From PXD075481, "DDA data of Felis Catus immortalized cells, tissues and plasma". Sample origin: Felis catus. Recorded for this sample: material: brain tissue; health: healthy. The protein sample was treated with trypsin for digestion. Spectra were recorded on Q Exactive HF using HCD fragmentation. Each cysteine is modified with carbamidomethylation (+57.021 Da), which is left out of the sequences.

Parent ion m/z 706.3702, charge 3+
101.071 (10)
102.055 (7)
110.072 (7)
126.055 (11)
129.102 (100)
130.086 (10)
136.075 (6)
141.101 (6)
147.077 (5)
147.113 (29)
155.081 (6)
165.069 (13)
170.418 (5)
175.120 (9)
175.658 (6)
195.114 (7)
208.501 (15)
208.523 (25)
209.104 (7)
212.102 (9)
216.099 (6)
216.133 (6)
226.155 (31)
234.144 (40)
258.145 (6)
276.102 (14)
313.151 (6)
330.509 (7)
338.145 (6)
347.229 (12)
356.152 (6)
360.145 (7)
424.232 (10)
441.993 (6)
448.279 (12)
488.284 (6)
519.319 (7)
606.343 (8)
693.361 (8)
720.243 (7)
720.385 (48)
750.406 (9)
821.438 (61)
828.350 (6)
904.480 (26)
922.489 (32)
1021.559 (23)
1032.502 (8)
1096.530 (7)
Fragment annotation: 129.102 y1-H2O | 821.438 b9 | 720.385 y8 | 234.144 y2 | 922.489 b10 | 226.155 b2 | 147.113 y1 | 904.480 b10-H2O | 1021.559 b11 | 276.102 internal M[Oxidation]Q | 347.229 y3 | 448.279 y4 | 101.071 imm. Q | 130.086 y1-NH3 | 750.406 b8 | 606.343 y6 | 519.319 y5 | 195.114 internal PP | 1096.530 y11 | 216.133 y2-H2O | 216.099 internal TGG
Sequences that fit:
  KPPPATGTATVM[Oxidation]QTGGSATLSK (confidence 0.99)
Modifications: oxidation on M12
Calculated monoisotopic mass: 2116.0834 Da
Bonds covered: 12 of 21
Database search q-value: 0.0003
From protein: Neuron navigator 1 (NAV1, A0ABI7W809)
Location: 909-930
Order not fixed by the main ion series: K1-P2, P3-T8, M12-T14